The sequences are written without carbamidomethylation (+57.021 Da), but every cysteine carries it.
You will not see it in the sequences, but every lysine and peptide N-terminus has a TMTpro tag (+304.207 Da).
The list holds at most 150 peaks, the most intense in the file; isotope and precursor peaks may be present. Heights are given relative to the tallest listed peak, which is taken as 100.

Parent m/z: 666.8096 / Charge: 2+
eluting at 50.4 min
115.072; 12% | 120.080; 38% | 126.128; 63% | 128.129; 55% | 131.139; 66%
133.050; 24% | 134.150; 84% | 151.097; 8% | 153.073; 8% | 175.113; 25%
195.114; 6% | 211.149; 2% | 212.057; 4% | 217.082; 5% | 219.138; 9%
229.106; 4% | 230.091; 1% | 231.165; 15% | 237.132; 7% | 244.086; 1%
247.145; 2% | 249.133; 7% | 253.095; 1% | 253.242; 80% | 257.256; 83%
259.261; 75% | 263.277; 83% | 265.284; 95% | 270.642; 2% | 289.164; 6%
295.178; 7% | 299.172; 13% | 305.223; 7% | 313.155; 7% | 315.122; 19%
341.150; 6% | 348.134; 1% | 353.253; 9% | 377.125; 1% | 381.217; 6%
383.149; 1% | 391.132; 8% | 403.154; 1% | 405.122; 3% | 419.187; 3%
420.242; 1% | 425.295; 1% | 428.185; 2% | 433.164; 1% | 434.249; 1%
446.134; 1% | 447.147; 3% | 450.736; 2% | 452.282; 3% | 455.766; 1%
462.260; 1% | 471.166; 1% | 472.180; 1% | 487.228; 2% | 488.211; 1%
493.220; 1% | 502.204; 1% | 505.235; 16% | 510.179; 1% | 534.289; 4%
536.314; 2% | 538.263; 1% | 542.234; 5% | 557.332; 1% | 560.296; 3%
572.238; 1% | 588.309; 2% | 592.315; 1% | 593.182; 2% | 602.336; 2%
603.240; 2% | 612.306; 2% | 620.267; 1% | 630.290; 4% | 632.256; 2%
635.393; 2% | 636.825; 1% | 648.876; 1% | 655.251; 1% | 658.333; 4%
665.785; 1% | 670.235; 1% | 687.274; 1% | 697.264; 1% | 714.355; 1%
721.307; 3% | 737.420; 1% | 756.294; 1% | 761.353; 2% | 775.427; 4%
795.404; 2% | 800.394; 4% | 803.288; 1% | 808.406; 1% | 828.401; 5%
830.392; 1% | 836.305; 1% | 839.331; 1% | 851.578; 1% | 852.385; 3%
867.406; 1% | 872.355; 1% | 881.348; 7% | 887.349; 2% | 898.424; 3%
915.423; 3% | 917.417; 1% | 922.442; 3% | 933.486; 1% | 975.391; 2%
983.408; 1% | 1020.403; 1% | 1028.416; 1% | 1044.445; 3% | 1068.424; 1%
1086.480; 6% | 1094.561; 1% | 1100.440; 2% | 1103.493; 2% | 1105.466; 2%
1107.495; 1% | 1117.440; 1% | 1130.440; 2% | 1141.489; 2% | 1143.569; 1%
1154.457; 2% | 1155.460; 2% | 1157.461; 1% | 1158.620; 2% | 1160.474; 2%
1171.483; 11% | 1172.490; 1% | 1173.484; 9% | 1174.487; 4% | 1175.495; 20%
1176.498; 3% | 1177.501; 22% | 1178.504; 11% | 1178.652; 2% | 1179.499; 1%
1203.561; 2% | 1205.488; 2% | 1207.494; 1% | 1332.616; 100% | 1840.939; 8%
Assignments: 120.08 immonium F, 126.13 reporter, 128.13 reporter, 131.14 reporter, 134.15 reporter, 289.16 y2, 452.28 b1, 487.23 y4-H2O, 488.21 y4-NH3, 505.24 y4, 603.24 y5-NH3, 612.31 b2, 620.27 y5, 721.31 y6, 800.39 a4, 828.40 b4, 881.35 y7, 915.42 b5, 1044.45 b6, 1141.49 b7-NH3, 1332.62 prec
Rank 1: FCTDSENR (confidence 90%)
Theoretical neutral mass: 1331.6101 Da
Error: -4.1 ppm
Protein: non-specific serine/threonine protein kinase (Stk38l, G3I0W5)
Position in protein: 361-368
Species: Cricetulus griseus
Measured neutral mass: 1331.605 Da

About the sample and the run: Sample species: Cricetulus griseus. Conditions of this sample: run type: fraction series; strain: CHO-K1 GS; material: cells; extract: tryptic peptides, high pH reversed-phase fraction; fraction: fraction 1. enzyme=trypsin. The spectra were recorded on timsTOF Pro.